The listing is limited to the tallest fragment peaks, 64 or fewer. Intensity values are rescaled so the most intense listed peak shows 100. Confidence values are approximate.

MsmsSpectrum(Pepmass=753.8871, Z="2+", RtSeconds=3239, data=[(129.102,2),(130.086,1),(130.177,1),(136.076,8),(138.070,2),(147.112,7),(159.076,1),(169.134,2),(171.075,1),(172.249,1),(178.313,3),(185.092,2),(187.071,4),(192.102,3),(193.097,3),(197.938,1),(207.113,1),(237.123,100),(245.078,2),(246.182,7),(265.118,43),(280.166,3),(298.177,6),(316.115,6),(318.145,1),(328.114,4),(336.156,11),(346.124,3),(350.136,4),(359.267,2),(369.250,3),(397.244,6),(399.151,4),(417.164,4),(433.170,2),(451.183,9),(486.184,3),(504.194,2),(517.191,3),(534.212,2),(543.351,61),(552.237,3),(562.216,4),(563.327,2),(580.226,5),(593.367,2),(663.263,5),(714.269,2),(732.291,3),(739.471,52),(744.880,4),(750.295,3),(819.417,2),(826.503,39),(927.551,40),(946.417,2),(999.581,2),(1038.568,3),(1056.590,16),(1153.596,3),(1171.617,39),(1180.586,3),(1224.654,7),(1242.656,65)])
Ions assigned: 237.123: a2 | 1242.656: y12 | 543.351: y5 | 739.471: y7 | 265.118: b2 | 927.551: y9 | 1171.617: y11 | 826.503: y8 | 1056.590: y10 | 336.156: b3 | 451.183: b4 | 136.076: imm(Y) | 246.182: y2 | 147.112: y1 | 1224.654: y12-H2O | 298.177: PSI internal | 397.244: VPSI internal | 316.115: ADE internal | 580.226: b5 | 663.263: b6-H2O | 187.071: AD internal | 350.136: YAD internal | 744.880: prec-H2O 2+ | 328.114: DET-H2O internal | 417.164: ADET internal | 562.216: b5-H2O | 280.166: PSI-H2O internal | 750.295: b7-H2O | 346.124: DET internal | 946.417: b9-H2O | 359.267: y3 | 593.367: PVPSIV internal | 129.102: y1-H2O | 185.092: SP internal | 433.170: b4-H2O | 245.078: DE internal | 318.145: b3-H2O | 130.086: y1-NH3 | 159.076: AD-CO internal
Likeliest peptide: TYADETSPVPSIVK (secure)
Chemical formula: C67H107N15O24; Calculated monoisotopic mass: 1505.7613 Da; Intensity explained: 91%; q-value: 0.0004; Order taken from the database: T1-Y2, P8-V9, P10-S11

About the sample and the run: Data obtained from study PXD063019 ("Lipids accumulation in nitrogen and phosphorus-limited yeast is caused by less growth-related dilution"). The study covers Yarrowia lipolytica and Rhodotorula toruloides. Sample details: strain: IFO0880; material: cells; method: label-free data-dependent acquisition, Orbitrap Fusion Lumos. The sample was digested using trypsin. MS2 fragmentation method: HCD.